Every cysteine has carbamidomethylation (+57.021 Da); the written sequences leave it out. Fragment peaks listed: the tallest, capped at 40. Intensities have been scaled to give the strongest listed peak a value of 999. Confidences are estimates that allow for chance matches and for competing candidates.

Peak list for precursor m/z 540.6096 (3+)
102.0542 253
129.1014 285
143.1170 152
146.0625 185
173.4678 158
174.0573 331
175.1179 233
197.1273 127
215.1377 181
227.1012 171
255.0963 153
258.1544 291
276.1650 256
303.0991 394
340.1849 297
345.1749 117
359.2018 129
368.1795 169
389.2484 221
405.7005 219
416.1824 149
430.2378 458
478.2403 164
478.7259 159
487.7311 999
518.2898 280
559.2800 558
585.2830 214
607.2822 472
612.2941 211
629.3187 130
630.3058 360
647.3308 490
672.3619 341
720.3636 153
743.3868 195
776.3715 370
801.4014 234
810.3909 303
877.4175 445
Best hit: KTDPSTLTEEEITR [99%]
Formula: C67H114N18O28
Mass error: +1.2 ppm
Matched intensity: 42%
Bonds covered: 9 of 13
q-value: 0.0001
Organism: Labeo rohita
Order not shown by the fragments: K1-D3, P4-T6
Peak annotations:
102.0542 253 imm. E
129.1014 285 ?
143.1170 152 ?
146.0625 185 ?
173.4678 158 ?
174.0573 331 ?
175.1179 233 y1
197.1273 127 ?
215.1377 181 ?
227.1012 171 ?
255.0963 153 ?
258.1544 291 y2-H2O
276.1650 256 y2
303.0991 394 ?
340.1849 297 ?
345.1749 117 b3
359.2018 129 ?
368.1795 169 ?
389.2484 221 y3
405.7005 219 ?
416.1824 149 ?
430.2378 458 ?
478.2403 164 b9-H2O++
478.7259 159 b9-NH3++
487.7311 999 ?
518.2898 280 y4
559.2800 558 ?
585.2830 214 ?
607.2822 472 b11-H2O++
612.2941 211 b6-H2O
629.3187 130 y5-H2O
630.3058 360 b6
647.3308 490 y5
672.3619 341 ?
720.3636 153 ?
743.3868 195 b7
776.3715 370 y6
801.4014 234 ?
810.3909 303 ?
877.4175 445 y7

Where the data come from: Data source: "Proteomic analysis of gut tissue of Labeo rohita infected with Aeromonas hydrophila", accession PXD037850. Material from Labeo rohita was analysed. Digested with trypsin. Precursors were fragmented using HCD; instrument: Orbitrap Fusion.